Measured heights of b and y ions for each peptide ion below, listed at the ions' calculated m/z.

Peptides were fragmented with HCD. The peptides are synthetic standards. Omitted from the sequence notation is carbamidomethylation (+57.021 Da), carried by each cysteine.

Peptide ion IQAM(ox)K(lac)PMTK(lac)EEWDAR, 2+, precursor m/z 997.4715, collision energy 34
(175.119;30) [y(1)]
(242.150;22) [b(2)]
(246.156;34) [y(2)]
(313.187;24) [b(3)]
(361.183;11) [y(3)]
(460.222;9) [b(4)]
(767.864;9) [y(11)^2]
(805.348;9) [y(6)]
(1005.464;12) [y(7)]
(1106.511;15) [y(8)]
(1334.604;100) [y(10)]
(1534.721;15) [y(11)]
(1752.793;8) [y(13)]

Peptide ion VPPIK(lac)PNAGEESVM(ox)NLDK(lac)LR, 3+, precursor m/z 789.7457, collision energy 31
(175.119;100) [y(1)]
(197.128;30) [b(2)]
(288.203;38) [y(2)]
(294.181;4) [b(3)]
(409.742;5) [b(7)^2]
(445.261;10) [b(8)^2]
(473.771;13) [b(9)^2]
(488.319;33) [y(3)]
(489.258;15) [y(7)^2]
(538.293;7) [b(10)^2]
(538.792;3) [y(8)^2]
(582.308;6) [y(9)^2]
(603.346;40) [y(4)]
(607.381;35) [b(5)]
(711.351;3) [y(11)^2]
(716.430;2) [y(5)]
(769.382;21) [b(14)^2]
(818.477;3) [b(7)]
(826.403;4) [b(15)^2]
(830.473;26) [y(6)]
(880.928;2) [y(15)^2]
(889.514;13) [b(8)]
(940.459;3) [b(17)^2]
(946.536;9) [b(9)]
(977.508;46) [y(7)]
(1040.517;5) [b(18)^2]
(1075.578;3) [b(10)]
(1076.577;18) [y(8)]
(1134.581;8) [y(19)^2]
(1163.609;14) [y(9)]
(1204.621;3) [b(11)]

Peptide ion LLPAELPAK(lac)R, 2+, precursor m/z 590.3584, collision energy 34
(175.119;29) [y(1)]
(227.175;9) [b(2)]
(328.708;1) [y(5)^2]
(375.235;1) [y(2)]
(446.272;3) [y(3)]
(477.274;39) [y(8)^2]
(524.308;1) [b(5)]
(543.325;100) [y(4)]
(656.409;34) [y(5)]
(785.452;52) [y(6)]
(856.489;47) [y(7)]
(953.541;55) [y(8)]

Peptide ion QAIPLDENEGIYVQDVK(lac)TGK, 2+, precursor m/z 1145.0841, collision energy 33
(147.113;20) [y(1)]
(200.103;100) [b(2)]
(204.134;18) [y(2)]
(305.182;64) [y(3)]
(313.187;82) [b(3)]
(505.298;71) [y(4)]
(604.366;28) [y(5)]
(719.393;31) [y(6)]
(847.452;58) [y(7)]
(946.520;34) [y(8)]
(988.994;18) [y(17)^2]
(1109.584;77) [y(9)]
(1279.689;47) [y(11)]
(1522.775;20) [y(13)]
(1976.981;17) [y(17)]

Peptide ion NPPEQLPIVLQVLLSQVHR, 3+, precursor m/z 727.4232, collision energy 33
(175.119;36) [y(1)]
(212.103;17) [b(2)]
(312.178;22) [y(2)]
(411.246;8) [y(3)]
(539.305;16) [y(4)]
(566.257;9) [b(5)]
(626.337;87) [y(5)]
(679.341;28) [b(6)]
(739.421;74) [y(6)]
(751.464;19) [y(13)^2]
(808.006;12) [y(14)^2]
(852.505;100) [y(7)]
(889.478;31) [b(8)]
(951.573;57) [y(8)]
(985.083;15) [y(17)^2]
(988.546;44) [b(9)]
(1079.632;49) [y(9)]
(1101.630;10) [b(10)]
(1192.716;37) [y(10)]
(1291.784;14) [y(11)]
(1501.921;46) [y(13)]

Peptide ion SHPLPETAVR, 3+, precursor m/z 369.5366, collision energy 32
(175.119;43) [y(1)]
(223.640;3) [y(4)^2]
(225.098;100) [b(2)]
(266.648;7) [b(5)^2]
(274.187;26) [y(2)]
(322.151;18) [b(3)]
(331.169;2) [b(6)^2]
(336.687;5) [y(6)^2]
(345.224;37) [y(3)]
(381.693;1) [b(7)^2]
(393.229;1) [y(7)^2]
(435.235;75) [b(4)]
(446.272;68) [y(4)]
(510.285;1) [y(9)^2]
(532.288;8) [b(5)]
(575.315;11) [y(5)]
(661.330;14) [b(6)]
(672.367;3) [y(6)]
(762.378;1) [b(7)]
(833.415;1) [b(8)]

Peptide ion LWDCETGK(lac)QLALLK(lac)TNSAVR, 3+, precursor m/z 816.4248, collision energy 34
(175.119;41) [y(1)]
(274.187;8) [y(2)]
(300.171;17) [b(2)]
(345.224;8) [y(3)]
(415.198;8) [b(3)]
(424.235;4) [y(7)^2]
(432.257;11) [y(4)]
(480.777;3) [y(8)^2]
(537.319;2) [y(9)^2]
(546.299;29) [y(5)]
(647.347;90) [y(6)]
(847.463;100) [y(7)]
(862.340;8) [b(7)]
(960.547;85) [y(8)]
(1062.456;5) [b(8)]
(1073.631;62) [y(9)]
(1144.668;50) [y(10)]
(1257.753;15) [y(11)]
(1385.811;5) [y(12)]

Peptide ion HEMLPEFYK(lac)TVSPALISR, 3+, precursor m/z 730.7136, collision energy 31
(175.119;13) [y(1)]
(262.151;16) [y(2)]
(267.109;22) [b(2)]
(304.647;1) [b(5)^2]
(328.708;21) [y(6)^2]
(369.168;1) [b(6)^2]
(372.224;4) [y(7)^2]
(375.235;11) [y(3)]
(398.149;17) [b(3)]
(421.758;1) [y(8)^2]
(442.702;3) [b(7)^2]
(488.319;8) [y(4)]
(511.233;53) [b(4)]
(524.234;3) [b(8)^2]
(559.356;8) [y(5)]
(572.340;2) [y(10)^2]
(608.286;3) [b(5)]
(624.292;2) [b(9)^2]
(653.872;1) [y(11)^2]
(656.409;71) [y(6)]
(674.816;3) [b(10)^2]
(727.406;1) [y(12)^2]
(737.329;28) [b(6)]
(743.441;100) [y(7)]
(767.866;2) [b(12)^2]
(842.509;52) [y(8)]
(851.911;1) [b(14)^2]
(884.397;41) [b(7)]
(943.557;87) [y(9)]
(964.995;2) [b(16)^2]
(1047.460;28) [b(8)]
(1143.673;13) [y(10)]
(1247.577;2) [b(9)]
(1306.737;2) [y(11)]
(1348.624;1) [b(10)]
(1447.693;1) [b(11)]
(1534.725;1) [b(12)]
(1582.848;1) [y(13)]

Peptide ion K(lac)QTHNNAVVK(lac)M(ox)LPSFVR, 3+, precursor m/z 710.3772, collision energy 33
(175.119;23) [y(1)]
(274.187;3) [y(2)]
(303.174;8) [y(5)^2]
(329.182;5) [b(2)]
(341.169;2) [b(5)^2]
(398.191;34) [b(6)^2]
(421.256;3) [y(3)]
(430.230;1) [b(3)]
(433.709;44) [b(7)^2]
(483.244;5) [b(8)^2]
(508.288;6) [y(4)]
(532.778;3) [b(9)^2]
(533.292;7) [y(8)^2]
(567.289;5) [b(4)]
(582.826;2) [y(9)^2]
(605.341;100) [y(5)]
(632.836;4) [b(10)^2]
(681.331;7) [b(5)]
(706.354;1) [b(11)^2]
(718.425;34) [y(6)]
(795.374;8) [b(6)]
(865.460;30) [y(7)]
(866.411;32) [b(7)]
(965.480;41) [b(8)]
(1064.548;41) [b(9)]
(1065.576;35) [y(8)]
(1164.645;20) [y(9)]
(1263.713;2) [y(10)]
(1264.664;4) [b(10)]
(1411.700;2) [b(11)]

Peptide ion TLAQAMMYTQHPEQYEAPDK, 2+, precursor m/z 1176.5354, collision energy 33
(147.113;15) [y(1)]
(215.139;55) [b(2)]
(262.140;14) [y(2)]
(286.176;12) [b(3)]
(359.193;100) [y(3)]
(430.230;58) [y(4)]
(485.272;28) [b(5)]
(722.336;12) [y(6)]
(1076.490;76) [y(9)]
(1213.548;25) [y(10)]
(1276.581;17) [b(11)]
(1442.655;17) [y(12)]

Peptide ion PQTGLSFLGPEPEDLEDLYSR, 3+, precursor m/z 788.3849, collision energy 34
(175.119;24) [y(1)]
(226.119;15) [b(2)]
(262.151;8) [y(2)]
(327.166;9) [b(3)]
(384.188;6) [b(4)]
(425.214;10) [y(3)]
(497.272;9) [b(5)]
(538.298;25) [y(4)]
(584.304;7) [b(6)]
(618.791;32) [y(10)^2]
(653.325;22) [y(5)]
(731.372;13) [b(7)]
(731.838;2) [y(12)^2]
(782.368;26) [y(6)]
(844.456;5) [b(8)]
(895.452;25) [y(7)]
(901.478;7) [b(9)]
(1010.479;33) [y(8)]
(1127.573;6) [b(11)]
(1133.547;4) [y(20)^2]
(1139.521;17) [y(9)]
(1236.574;100) [y(10)]
(1365.617;6) [y(11)]
(1462.670;6) [y(12)]
(1519.691;8) [y(13)]